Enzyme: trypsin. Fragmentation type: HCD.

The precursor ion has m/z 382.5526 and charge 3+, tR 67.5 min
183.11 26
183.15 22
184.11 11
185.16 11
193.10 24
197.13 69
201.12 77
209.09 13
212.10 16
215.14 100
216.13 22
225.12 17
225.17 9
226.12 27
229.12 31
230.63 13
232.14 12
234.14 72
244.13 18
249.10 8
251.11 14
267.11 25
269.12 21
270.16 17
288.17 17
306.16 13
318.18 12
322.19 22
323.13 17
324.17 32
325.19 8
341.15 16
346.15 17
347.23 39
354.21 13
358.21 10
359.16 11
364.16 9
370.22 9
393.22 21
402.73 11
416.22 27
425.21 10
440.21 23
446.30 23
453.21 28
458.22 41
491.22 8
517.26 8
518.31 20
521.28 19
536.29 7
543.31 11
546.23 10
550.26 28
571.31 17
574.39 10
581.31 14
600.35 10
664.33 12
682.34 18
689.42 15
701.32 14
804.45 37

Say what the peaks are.
234.14: y2 +SK, 347.23: y3 +I, 446.30: y4 +V, 574.39: y5 +K, 689.42: y6 +D, 804.45: y7 +D, 402.73: y7^2+, 229.12: b2 +VE, 216.13: y2-H2O, 215.14: y4-NH3^2+, 682.34: b6-H2O, 201.12: a2, 359.16: int. DDK, 458.22: int. DDKV

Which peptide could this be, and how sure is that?
VEIDDKVISK - 99%

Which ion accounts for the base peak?
mz=215.14; ion=y4-NH3^2+; description=the last 4 residues (VISK), charge 2+ after loss of ammonia

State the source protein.
Translation initiation factor IF-2 (infB, Q8KFT1), residues 277 to 286.